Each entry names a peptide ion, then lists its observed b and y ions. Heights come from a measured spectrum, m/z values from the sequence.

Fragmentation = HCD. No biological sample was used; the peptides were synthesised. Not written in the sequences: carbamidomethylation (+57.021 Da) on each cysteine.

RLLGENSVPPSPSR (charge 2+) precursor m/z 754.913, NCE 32
175.1190 100 y1
262.1510 41 y2
359.2037 16 y3
569.3406 24 b5
640.3413 90 y6
739.4097 21 y7
770.4155 24 b7
869.4839 76 b8
940.4847 24 y9
1150.6215 42 b11
1334.7063 22 b13
1352.7168 33 y13

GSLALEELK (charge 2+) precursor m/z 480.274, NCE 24
145.0608 13 b2
147.1128 33 y1
258.1448 20 b3
260.1969 7 y2
329.1819 21 b4
389.2395 5 y3
408.2473 30 y7(2+)
518.2820 26 y4
631.3661 70 y5
702.4033 100 y6
815.4873 21 y7

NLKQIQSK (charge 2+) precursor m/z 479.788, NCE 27
147.1128 14 y1
228.1343 29 b2
234.1448 31 y2
356.2292 5 b3
362.2034 12 y3
366.2242 47 y6(2+)
406.7349 1 b7(2+)
422.7662 42 y7(2+)
475.2875 24 y4
484.2878 11 b4
597.3719 9 b5
603.3461 61 y5
725.4304 11 b6
731.4410 100 y6
812.4625 5 b7
844.5251 5 y7

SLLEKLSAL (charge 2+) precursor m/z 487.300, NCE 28
132.1019 22 y1
201.1234 73 b2
203.1390 9 y2
290.1711 2 y3
314.2074 8 b3
386.2342 1 b7(2+)
387.2420 22 y7(2+)
403.2551 3 y4
421.7527 1 b8(2+)
443.2500 4 b4
443.7840 3 y8(2+)
531.3501 22 y5
571.3450 11 b5
660.3926 50 y6
684.4291 4 b6
771.4611 6 b7
773.4767 100 y7
842.4982 7 b8
886.5608 1 y8

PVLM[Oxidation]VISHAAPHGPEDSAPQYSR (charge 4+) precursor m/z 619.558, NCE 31
175.1190 10 y1
197.1284 30 b2
262.1510 3 y2
310.2125 7 b3
325.6665 68 y5(2+)
361.1850 4 y6(2+)
425.2143 16 y3
442.9044 6 b13(3+)
447.2493 4 b8(2+)
457.2479 10 b4
482.7679 8 b9(2+)
518.2695 10 b15(3+)
518.2864 10 b10(2+)
553.2729 14 y4
556.3163 11 b5
556.6119 13 b16(3+)
573.9326 10 y16(3+)
575.2622 13 y10(2+)
585.6226 11 b17(3+)
603.7729 14 y11(2+)
609.3016 5 b18(3+)
635.3423 9 b12(2+)
650.3256 100 y5
663.8530 7 b13(2+)
672.3024 6 y12(2+)
720.8287 10 y13(2+)
721.3628 19 y6
722.6726 9 y20(3+)
756.3473 11 y14(2+)
760.3673 31 y21(3+)
791.8658 11 y15(2+)
793.3901 24 y22(3+)
808.3948 23 y7
834.4141 4 b16(2+)
860.3953 9 y16(2+)
877.9302 13 b17(2+)
903.9113 13 y17(2+)
913.4487 13 b18(2+)
923.4218 15 y8
960.4534 7 y18(2+)
1009.9875 7 y19(2+)
1035.5656 9 b10
1052.4644 7 y9
1149.5171 7 y10
1206.5386 9 y11

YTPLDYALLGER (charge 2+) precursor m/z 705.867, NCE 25
175.1190 1 y1
265.1183 8 b2
304.1616 1 y2
361.1830 4 y3
362.1711 1 b3
474.2671 3 y4
475.2551 1 b4
525.2849 1 y9(2+)
573.8113 100 y10(2+)
587.3511 3 y5
590.2820 1 b5
624.3351 4 y11(2+)
658.3882 4 y6
753.3454 1 b6
821.4516 5 y7
824.3825 1 b7
936.4785 11 y8
937.4666 2 b8
1049.5626 3 y9
1050.5507 1 b9
1146.6154 19 y10
1247.6631 1 y11

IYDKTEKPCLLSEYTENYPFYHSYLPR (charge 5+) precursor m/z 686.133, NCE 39
175.1190 37 y1
272.1717 48 y2
277.1547 18 b2
385.2558 19 y3
386.7086 43 y6(2+)
392.1816 15 b3
393.8697 5 y9(3+)
468.2403 17 y7(2+)
520.2766 9 b4
541.7745 19 y8(2+)
548.3191 35 y4
590.3009 80 y9(2+)
621.3243 12 b5
624.8183 4 b10(2+)
635.3511 100 y5
671.8326 10 y10(2+)
681.3603 8 b11(2+)
724.8763 4 b12(2+)
750.3668 14 b6
772.4100 84 y6
789.3976 5 b13(2+)
793.3754 3 y12(2+)
878.4618 8 b7
935.4734 51 y7
1082.5417 25 y8
1135.5452 4 b9
1179.5946 42 y9
1248.6293 4 b10
1361.7134 4 b11